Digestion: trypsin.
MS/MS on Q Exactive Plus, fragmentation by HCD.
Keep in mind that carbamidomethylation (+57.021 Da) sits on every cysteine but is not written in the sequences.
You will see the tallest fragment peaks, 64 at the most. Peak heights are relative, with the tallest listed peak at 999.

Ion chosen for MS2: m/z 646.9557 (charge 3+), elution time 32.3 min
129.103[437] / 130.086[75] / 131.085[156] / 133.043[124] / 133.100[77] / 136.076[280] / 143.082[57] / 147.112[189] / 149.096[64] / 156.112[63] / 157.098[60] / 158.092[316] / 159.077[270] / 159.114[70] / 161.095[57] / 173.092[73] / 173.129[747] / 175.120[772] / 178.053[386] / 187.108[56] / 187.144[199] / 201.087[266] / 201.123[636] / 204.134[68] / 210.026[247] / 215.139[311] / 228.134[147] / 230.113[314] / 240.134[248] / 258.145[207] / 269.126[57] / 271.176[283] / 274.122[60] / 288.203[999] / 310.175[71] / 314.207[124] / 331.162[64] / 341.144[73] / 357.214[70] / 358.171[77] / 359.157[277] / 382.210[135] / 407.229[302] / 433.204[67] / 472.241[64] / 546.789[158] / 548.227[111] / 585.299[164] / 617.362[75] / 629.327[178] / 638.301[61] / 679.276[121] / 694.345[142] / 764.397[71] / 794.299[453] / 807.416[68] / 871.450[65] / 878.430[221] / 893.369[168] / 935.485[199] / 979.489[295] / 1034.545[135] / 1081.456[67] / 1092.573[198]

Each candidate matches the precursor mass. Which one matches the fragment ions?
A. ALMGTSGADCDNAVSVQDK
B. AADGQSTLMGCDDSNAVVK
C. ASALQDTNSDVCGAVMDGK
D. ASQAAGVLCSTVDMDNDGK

D, namely ASQAAGVLCSTVDMDNDGK. b and y ion matches: 1 for A, 4 for B, 4 for C and 11 for D.

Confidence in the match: very strong, 99%
Ions assigned: y1 (147.112), y2 (204.134), y4 (433.204), y5 (548.227), y6 (679.276), y7 (794.299), y8 (893.369), y10 (1081.456), b2 (159.077), b4 (358.171), b7 (585.299), y1-18 (129.103), y1-17 (130.086), y2-17 (187.108), b3-18 (269.126), b4-17 (341.144), C(cam) immonium (133.043)